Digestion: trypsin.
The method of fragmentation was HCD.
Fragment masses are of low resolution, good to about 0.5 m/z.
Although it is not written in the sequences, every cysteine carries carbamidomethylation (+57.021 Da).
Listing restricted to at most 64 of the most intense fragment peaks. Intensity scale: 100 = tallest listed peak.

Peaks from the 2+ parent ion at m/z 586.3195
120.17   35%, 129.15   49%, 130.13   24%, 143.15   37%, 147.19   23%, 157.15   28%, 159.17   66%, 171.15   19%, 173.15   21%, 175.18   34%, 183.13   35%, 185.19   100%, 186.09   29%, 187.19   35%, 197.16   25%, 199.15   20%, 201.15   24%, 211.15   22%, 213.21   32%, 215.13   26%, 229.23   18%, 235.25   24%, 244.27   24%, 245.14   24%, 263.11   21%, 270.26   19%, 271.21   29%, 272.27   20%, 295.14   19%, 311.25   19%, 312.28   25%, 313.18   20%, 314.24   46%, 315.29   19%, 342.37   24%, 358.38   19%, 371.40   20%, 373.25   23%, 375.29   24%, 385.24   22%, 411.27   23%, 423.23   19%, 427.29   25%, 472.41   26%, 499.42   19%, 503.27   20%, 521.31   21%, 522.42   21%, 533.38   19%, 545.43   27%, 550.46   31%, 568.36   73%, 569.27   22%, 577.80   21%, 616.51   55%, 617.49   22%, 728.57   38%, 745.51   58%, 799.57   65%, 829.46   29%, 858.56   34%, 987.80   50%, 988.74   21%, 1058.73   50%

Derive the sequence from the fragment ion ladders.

The neutral mass of the precursor (m/z 586.3195, 2+) is 1170.624 Da.

For the y series, read from the C-terminus and start from water plus a proton (19.018):
y1 175.18: +156.16 = R
y ion 545.43: +370.25 = unidentified residues
y ion 616.51: +71.08 = A
y ion 745.51: +129.00 = E
y ion 858.56: +113.05 = L/I
y ion 987.80: +129.24 = E
y ion 1058.73: +70.93 = A
From the last y ion up to MH+: 112.90 = L/I

b series, N-terminal end first, starting from the mass of a proton (1.007):
b2 185.19: +184.18 = a gap consistent with A + L/I, or P + S
b3 314.24: +129.05 = E
b4 427.29: +113.05 = L/I

Result: LAELEA[gap 370.25]R, incomplete where a mass is shown. Mass does not tell L from I, so L stands for either.

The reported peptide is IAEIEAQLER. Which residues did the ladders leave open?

The gap of 370.25 is QLE, calculated 370.185.
The peptide's calculated mass is 1170.624 Da.

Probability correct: 99%
Ion assignments:
175.18: y1 +R
545.43: y4 +QLE
616.51: y5 +A
745.51: y6 +E
858.56: y7 +I
987.80: y8 +E
1058.73: y9 +A
185.19: b2 +IA
314.24: b3 +E
427.29: b4 +I
157.15: a2 or y1-H2O
617.49: y5 M+1
988.74: y8 M+1